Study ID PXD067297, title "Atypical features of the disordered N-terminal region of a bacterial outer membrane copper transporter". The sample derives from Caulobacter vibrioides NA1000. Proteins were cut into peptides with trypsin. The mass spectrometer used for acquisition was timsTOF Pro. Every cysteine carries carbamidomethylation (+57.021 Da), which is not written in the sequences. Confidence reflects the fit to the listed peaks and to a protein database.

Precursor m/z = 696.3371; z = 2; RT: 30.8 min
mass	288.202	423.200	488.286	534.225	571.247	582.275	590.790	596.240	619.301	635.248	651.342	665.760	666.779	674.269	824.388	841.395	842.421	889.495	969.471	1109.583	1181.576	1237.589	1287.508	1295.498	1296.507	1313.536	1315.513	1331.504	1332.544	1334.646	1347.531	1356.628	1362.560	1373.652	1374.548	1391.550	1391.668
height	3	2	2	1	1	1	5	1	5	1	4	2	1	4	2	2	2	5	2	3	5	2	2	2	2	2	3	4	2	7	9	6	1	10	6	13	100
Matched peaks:
y2	288.202
b5	423.200
y4	488.286
b6-NH3	534.225
y9-NH3 2+	582.275
y9 2+	590.790
y10 2+	619.301
y5	651.342
y6-NH3	824.388
y7	969.471
y10	1237.589
y11	1334.646
p	1391.668
What it could be: {"GPGPNQW[+3.9949]YAELR": 0.90}
Theoretical neutral mass: 1390.6630 Da | Error: -2.4 ppm | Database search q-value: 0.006 | Protein's organism: Caulobacter vibrioides | Order taken from the database: P4-N5, Q6-W7, A9-E10, L11-R12